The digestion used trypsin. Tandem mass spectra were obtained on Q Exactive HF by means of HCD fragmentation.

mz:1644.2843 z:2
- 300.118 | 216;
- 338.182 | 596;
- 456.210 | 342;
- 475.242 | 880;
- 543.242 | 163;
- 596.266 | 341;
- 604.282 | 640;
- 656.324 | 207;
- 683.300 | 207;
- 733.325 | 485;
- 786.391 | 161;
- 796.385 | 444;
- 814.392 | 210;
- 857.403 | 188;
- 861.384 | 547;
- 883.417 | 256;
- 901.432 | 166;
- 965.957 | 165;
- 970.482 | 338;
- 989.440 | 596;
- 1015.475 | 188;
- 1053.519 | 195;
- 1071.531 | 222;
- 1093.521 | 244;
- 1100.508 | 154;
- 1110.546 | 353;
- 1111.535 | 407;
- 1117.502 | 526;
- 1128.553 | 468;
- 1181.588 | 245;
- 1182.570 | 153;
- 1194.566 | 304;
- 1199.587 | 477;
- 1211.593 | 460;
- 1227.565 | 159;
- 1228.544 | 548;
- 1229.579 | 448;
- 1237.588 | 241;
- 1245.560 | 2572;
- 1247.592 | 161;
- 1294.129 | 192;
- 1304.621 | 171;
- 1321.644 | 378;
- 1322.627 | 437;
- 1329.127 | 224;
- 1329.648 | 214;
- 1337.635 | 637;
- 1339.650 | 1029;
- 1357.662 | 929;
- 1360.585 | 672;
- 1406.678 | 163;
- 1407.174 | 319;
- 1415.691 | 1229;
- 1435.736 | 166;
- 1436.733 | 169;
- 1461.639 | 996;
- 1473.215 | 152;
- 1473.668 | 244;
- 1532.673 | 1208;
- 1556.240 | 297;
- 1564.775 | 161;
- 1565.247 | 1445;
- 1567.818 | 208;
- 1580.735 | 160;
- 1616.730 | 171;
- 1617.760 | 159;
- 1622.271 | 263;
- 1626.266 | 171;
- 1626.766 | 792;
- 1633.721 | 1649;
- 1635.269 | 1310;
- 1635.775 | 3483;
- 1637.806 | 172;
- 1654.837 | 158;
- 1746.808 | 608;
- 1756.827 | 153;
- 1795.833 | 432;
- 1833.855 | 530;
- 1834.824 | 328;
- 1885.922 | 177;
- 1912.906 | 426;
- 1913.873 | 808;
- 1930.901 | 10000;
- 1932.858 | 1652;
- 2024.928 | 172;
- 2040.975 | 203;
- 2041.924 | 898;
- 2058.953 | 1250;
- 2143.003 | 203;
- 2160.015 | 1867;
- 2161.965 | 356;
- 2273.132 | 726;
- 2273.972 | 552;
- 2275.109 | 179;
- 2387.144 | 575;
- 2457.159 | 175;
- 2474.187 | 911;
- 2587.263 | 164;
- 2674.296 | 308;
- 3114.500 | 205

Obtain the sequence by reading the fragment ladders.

From precursor m/z 1644.2843 and charge 2+, the neutral mass comes to 3286.554 Da.

y series, reading in from the C-terminus, initial value water plus a proton (19.018):
y2 338.182: +319.164 = a gap that may be R + Y (this step gives no order)
y3 475.242: +137.060 = H
y4 604.282: +129.040 = E
y5 733.325: +129.043 = E
y6 861.384: +128.059 = Q
y7 989.440: +128.056 = Q
y8 1117.502: +128.062 = Q
y9 1245.560: +128.058 = Q
y10 1360.585: +115.025 = D
y11 1461.639: +101.054 = T
y12 1532.673: +71.034 = A
y13 1633.721: +101.048 = T
y14 1746.808: +113.087 = L/I
y15 1833.855: +87.047 = S
y16 1930.901: +97.046 = P
y17 2058.953: +128.052 = Q
y18 2160.015: +101.062 = T
y20 2387.144: +227.129 = a gap that may be A + R, or L/I + N, or Q + V (this step gives no order)
y21 2474.187: +87.043 = S
y22 2587.263: +113.076 = L/I
y23 2674.296: +87.033 = S
From the final y ion to the full peptide (MH+): 613.27 = residues left unassigned

From the N-terminus, the b series, with one proton (1.007) as its origin:
b 814.392: +813.385 = residues left unassigned
b 901.432: +87.040 = S
b 1015.475: +114.043 = N
b 1128.553: +113.078 = L/I
b 1357.662: +229.109 = a gap that may be Q + T (this step gives no order)
b 1654.837: +297.175 = residues left unassigned

That gives <gap 613.27>SLSNLTQPSLTATDQQQQEEH<gap 319.164>; these steps do not settle the rest. Read L as L or I.

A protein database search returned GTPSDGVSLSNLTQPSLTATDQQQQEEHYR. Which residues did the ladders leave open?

Gap 613.27 -> GTPSDGV (613.271)
Gap 319.164 -> YR (319.164)
Whole peptide: calculated 3286.534 Da, measured 3286.554.

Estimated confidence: very strong
What each peak is: 338.182: y2 | 475.242: y3 | 604.282: y4 | 733.325: y5 | 861.384: y6 | 989.440: y7 | 1117.502: y8 | 1245.560: y9 | 1360.585: y10 | 1461.639: y11 | 1532.673: y12 | 1633.721: y13 | 1746.808: y14 | 1833.855: y15 | 1930.901: y16 | 965.957: y16++ | 2058.953: y17 | 2160.015: y18 | 2387.144: y20 | 2474.187: y21 | 1237.588: y21++ | 2587.263: y22 | 1294.129: y22++ | 2674.296: y23 | 1337.635: y23++ | 1415.691: y25++ | 1473.215: y26++ | 1565.247: y28++ | 814.392: b9 | 901.432: b10 | 1015.475: b11 | 1128.553: b12 | 1229.579: b13 | 1357.662: b14 | 1654.837: b17 | 1227.565: y9-H2O | 1228.544: y9-NH3 | 1912.906: y16-H2O | 1913.873: y16-NH3 | 2040.975: y17-H2O | 2041.924: y17-NH3 | 2143.003: y18-NH3 | 2457.159: y21-NH3 | 1329.127: y23-NH3++ | 1406.678: y25-H2O++ | 1407.174: y25-NH3++ | 1556.240: y28-H2O++ | 596.266: b7-H2O | 683.300: b8-H2O | 796.385: b9-H2O | 883.417: b10-H2O | 1110.546: b12-H2O | 1111.535: b12-NH3 | 1211.593: b13-H2O | 1339.650: b14-H2O | 1637.806: b17-NH3 | 1635.269: precursor-H2O++ | 1635.775: precursor-NH3++ | 300.118: internal PSD | 456.210: internal PSDGV | 543.242: internal PSDGVS